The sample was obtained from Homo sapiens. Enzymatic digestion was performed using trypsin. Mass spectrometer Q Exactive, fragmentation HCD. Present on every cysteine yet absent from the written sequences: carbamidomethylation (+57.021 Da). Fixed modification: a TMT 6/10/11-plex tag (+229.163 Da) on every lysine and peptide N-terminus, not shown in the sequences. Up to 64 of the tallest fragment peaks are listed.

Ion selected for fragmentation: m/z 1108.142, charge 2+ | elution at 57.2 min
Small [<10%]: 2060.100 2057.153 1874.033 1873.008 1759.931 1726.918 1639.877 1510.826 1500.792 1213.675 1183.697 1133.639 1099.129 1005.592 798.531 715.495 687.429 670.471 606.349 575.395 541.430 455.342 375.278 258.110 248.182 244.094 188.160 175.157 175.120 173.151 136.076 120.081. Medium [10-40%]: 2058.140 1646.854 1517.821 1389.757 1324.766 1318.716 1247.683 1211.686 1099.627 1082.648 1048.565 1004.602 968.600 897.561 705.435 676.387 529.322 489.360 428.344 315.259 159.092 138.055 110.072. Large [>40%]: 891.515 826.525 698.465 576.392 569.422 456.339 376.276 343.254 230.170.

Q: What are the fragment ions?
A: y1 +K at 376.276, y2 +I at 489.360, y3 +S at 576.392, y4 +E at 705.435, y5 +W at 891.515, y6 +I at 1004.602, y7 +E at 1133.639, y8 +N at 1247.683, y9 +A at 1318.716, y10 +A at 1389.757, y11 +Q at 1517.821, y12 +E at 1646.854, y13 +L at 1759.931, b1 +L at 343.254, b2 +L at 456.339, b3 +L at 569.422, b4 +E at 698.465, b5 +Q at 826.525, b6 +A at 897.561, b7 +A at 968.600, b8 +N at 1082.648, b9 +E at 1211.686, b10 +I at 1324.766, b12 +WE at 1639.877, b13 +S at 1726.918, y4-H2O at 687.429, y11-NH3 at 1500.792, a1 at 315.259, a2 at 428.344, a3 at 541.430, a4 at 670.471, a5 at 798.531, p-H2O²⁺ at 1099.129, p-NH3²⁺ at 1099.627, int NE at 244.094, int EQ at 258.110, immonium W at 159.092, whole tag at 230.170

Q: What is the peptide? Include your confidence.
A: LLLEQAANEIWESIK - very high, 99%

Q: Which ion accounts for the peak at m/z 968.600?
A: The ion b7 gives the peak at m/z 968.600; it corresponds to the first 7 residues (LLLEQAA), charge 1+.

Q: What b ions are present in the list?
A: b1, b2, b3, b4, b5, b6, b7, b8, b9, b10, b12 and b13.

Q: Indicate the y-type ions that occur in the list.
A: y1, y2, y3, y4, y5, y6, y7, y8, y9, y10, y11, y12 and y13.